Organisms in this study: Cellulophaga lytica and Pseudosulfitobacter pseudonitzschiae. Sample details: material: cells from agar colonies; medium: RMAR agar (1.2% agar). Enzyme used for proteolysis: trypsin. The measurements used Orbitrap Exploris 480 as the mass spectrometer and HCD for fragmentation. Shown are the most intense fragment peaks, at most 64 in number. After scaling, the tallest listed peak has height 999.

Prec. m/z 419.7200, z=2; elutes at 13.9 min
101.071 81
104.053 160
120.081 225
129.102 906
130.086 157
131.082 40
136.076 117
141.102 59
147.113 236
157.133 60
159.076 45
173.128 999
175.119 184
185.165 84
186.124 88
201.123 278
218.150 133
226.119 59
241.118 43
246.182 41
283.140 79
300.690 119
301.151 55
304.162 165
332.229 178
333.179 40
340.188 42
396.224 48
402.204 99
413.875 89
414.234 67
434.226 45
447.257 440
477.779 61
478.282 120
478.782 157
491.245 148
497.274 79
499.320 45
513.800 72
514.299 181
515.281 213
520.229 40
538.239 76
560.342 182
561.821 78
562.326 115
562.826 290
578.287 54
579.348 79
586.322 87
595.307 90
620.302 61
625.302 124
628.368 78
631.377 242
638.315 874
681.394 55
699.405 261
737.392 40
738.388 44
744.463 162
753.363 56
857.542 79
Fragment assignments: {"imm(F)": 120.081, "y(1)-18": 129.102, "y(1)-17": 130.086, "y(1)": 147.113, "a(2)": 173.128, "b(2)": 201.123, "y(2)": 218.150, "y(3)": 333.179, "y(4)": 434.226, "y(5)": 491.245, "y(6)-18": 620.302, "y(6)": 638.315, "y(7)": 737.392}
Best match: TVFGTDAK
Confidence: 0.99
Molecular formula: C37H59N9O13
Precursor error: +2.6 ppm
Share of listed intensity explained: 43%
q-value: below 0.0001
From protein: Cytosol non-specific dipeptidase (Celly_0270, F0RH67)
Residues: 416-423
Neutral mass: 837.425 Da
Residues the ladder does not order: none
Probable second peptide in the scan: TGDKILAIDGKK/3 at m/z 420.25, with b(2) 159.076, y(3) 332.229, y(4) 447.257, b(5) 515.281, y(5) 560.342, b(6) 628.368, y(6) 631.377, b(7) 699.405, y(7) 744.463, y(8) 857.542